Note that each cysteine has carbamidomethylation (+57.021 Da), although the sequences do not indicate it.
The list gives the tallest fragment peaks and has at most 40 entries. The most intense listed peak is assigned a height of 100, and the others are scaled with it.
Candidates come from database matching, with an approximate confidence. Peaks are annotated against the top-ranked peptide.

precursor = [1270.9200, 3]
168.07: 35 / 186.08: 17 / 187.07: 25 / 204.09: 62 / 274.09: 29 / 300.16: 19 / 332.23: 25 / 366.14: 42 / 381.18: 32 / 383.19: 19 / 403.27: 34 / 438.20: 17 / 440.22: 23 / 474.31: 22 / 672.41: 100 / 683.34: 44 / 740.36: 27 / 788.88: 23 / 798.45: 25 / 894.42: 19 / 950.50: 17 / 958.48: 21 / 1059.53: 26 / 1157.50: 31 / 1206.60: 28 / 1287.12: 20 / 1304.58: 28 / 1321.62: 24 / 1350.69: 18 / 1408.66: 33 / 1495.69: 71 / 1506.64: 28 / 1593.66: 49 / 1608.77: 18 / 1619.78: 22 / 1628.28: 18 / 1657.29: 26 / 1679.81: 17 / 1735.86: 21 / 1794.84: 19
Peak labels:
- y3+, 332.23
- y4+, 403.27
- y5+, 474.31
- y7+, 672.41
- y11+, 1157.50
- y12+, 1304.58
- y14+, 1506.64
- y15+, 1593.66
- b2+, 187.07
- b3+, 300.16
- b14+, 1350.69
- y9-H3PO4+, 798.45
- y10-H3PO4+, 958.48
- y11-H3PO4+, 1059.53
- y12-H3PO4+, 1206.60
- y13-H3PO4+, 1321.62
- y14-H3PO4+, 1408.66
- y15-H3PO4+, 1495.69
- y16-H3PO4+, 1608.77
- y17-H3PO4+, 1679.81
- y18-H3PO4+, 1794.84
- y26-H3PO4++, 1287.12
- y33-H3PO4++, 1628.28
- b4-H2O+, 383.19
- b5-H2O+, 440.22
- b19-H2O++, 894.42
- int(PPAD), 381.18
Peptide: EGITGPPADSSKPIGPDDAIDALSSDFTCGS[+79.9663]PTAAGKK
Estimated probability: 98%
Mods: phosphorylation on S31
Monoisotopic mass: 3809.7343 Da
Matched intensity: 67%
Bond coverage: 11 of 37
Order not fixed by the main ion series: E1-G2, T4-I14, G15-L23, S25-D26, T28-S31, P32-T33, G36-K38

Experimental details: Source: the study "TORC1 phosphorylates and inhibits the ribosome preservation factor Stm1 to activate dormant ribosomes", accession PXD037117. Species in the dataset: Saccharomyces cerevisiae and Homo sapiens. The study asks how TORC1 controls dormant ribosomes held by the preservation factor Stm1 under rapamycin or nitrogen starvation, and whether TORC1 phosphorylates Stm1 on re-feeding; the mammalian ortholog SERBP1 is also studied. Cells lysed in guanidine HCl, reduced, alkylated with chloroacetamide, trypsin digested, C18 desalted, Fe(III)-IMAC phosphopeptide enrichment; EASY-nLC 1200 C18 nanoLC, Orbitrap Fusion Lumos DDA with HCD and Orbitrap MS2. Sample details: extract: phosphopeptides (Fe(III)-IMAC enrichment). Spectra were acquired on Orbitrap Fusion Lumos.